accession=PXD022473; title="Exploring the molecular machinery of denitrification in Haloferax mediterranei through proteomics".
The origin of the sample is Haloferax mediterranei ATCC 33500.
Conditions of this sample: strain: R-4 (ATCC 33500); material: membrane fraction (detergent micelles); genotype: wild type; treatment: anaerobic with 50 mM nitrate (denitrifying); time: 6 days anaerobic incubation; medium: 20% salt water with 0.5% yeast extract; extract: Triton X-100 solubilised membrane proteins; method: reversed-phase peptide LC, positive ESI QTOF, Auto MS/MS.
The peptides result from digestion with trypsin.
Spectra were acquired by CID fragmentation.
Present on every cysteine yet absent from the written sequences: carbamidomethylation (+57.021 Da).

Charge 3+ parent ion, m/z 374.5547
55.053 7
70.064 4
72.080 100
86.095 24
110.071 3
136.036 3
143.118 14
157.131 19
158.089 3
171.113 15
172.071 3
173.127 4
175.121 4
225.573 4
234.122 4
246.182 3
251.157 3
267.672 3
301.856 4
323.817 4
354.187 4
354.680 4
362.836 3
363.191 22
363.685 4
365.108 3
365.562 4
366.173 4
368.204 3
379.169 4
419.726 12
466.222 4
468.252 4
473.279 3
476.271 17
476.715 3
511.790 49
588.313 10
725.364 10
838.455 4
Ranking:
- VAILHDGQLR - 99%
Modified residues: none
Formula: C49H84N16O14
Mass error: +6.2 ppm
Matched intensity: 76%
Backbone bonds with an ion: 7 of 9
Organism: Haloferax mediterranei
Observed mass: 1120.642 Da
Residues whose order the peaks leave open: G7-L9
Ion assignments: 72.080 (imm V) | 86.095 (imm L/I) | 110.071 (imm H) | 143.118 (a2) | 158.089 (y1-NH3) | 171.113 (b2) | 175.121 (y1) | 267.672 (b5²⁺) | 354.187 (y6-H2O²⁺) | 354.680 (y6-NH3²⁺) | 363.191 (y6²⁺) | 419.726 (y7²⁺) | 473.279 (y4) | 476.271 (y8²⁺) | 511.790 (y9²⁺) | 588.313 (y5) | 725.364 (y6) | 838.455 (y7)